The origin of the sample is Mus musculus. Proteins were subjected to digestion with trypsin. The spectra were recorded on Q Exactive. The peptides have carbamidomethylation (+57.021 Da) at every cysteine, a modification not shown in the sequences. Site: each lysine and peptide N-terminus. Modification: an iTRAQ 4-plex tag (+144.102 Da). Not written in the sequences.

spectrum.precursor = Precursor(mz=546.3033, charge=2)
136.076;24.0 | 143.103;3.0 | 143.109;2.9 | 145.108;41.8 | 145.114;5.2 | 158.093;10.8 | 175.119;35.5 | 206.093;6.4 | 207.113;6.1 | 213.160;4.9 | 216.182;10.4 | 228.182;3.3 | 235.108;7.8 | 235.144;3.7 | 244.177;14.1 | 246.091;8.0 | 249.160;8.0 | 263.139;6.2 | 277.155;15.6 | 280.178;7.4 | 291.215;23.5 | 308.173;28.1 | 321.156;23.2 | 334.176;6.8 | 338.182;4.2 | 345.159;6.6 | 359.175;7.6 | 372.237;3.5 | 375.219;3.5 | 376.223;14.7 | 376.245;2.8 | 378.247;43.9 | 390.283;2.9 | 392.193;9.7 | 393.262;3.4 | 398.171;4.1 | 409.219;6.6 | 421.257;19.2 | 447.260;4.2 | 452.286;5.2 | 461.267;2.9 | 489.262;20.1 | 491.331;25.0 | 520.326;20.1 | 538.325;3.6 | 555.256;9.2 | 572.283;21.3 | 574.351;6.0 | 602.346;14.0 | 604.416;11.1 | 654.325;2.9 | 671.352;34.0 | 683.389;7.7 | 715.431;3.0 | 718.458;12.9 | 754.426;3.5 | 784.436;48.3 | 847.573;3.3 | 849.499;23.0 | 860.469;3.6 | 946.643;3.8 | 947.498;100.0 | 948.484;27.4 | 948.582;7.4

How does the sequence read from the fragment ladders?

The 2+ precursor at m/z 546.3033 corresponds to a neutral mass of 1090.592 Da.

The y ions, taken from the C-terminus, build up from water plus a proton (19.018):
y1 175.119: +156.101 = R
y2 338.182: +163.063 = Y
y3 409.219: +71.037 = A
y4 572.283: +163.064 = Y
y5 671.352: +99.069 = V
y6 784.436: +113.084 = L/I
Subtract the last y ion from the whole peptide (MH+): 307.16 = Y with the terminal +144.10

b series, N-terminal residue first, counted from a proton (1.007):
b1 308.173: +307.166 = Y with the terminal +144.10
b2 421.257: +113.084 = L/I
b3 520.326: +99.069 = V
b4 683.389: +163.063 = Y
b5 754.426: +71.037 = A
Subtract the last b ion from the whole peptide (MH+, less water): 319.16 = perhaps R + Y (order unknown)

The peptide matched here is YIVYAYR; its mass is calculated as 1090.593 Da. The ladders do not distinguish L from I.

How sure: 99%
Assignments: 175.119 y(1)+ | 338.182 y(2)+ | 409.219 y(3)+ | 572.283 y(4)+ | 671.352 y(5)+ | 784.436 y(6)+ | 308.173 b(1)+ | 421.257 b(2)+ | 520.326 b(3)+ | 683.389 b(4)+ | 754.426 b(5)+ | 158.093 y(1)-NH3+ | 321.156 y(2)-NH3+ | 392.193 y(3)-NH3+ | 555.256 y(4)-NH3+ | 654.325 y(5)-NH3+ | 280.178 a(1)+ | 393.262 a(2)+ | 334.176 internal VYA | 376.223 internal IVY | 398.171 internal YAY | 447.260 internal IVYA | 136.076 imm Y | 145.108 whole tag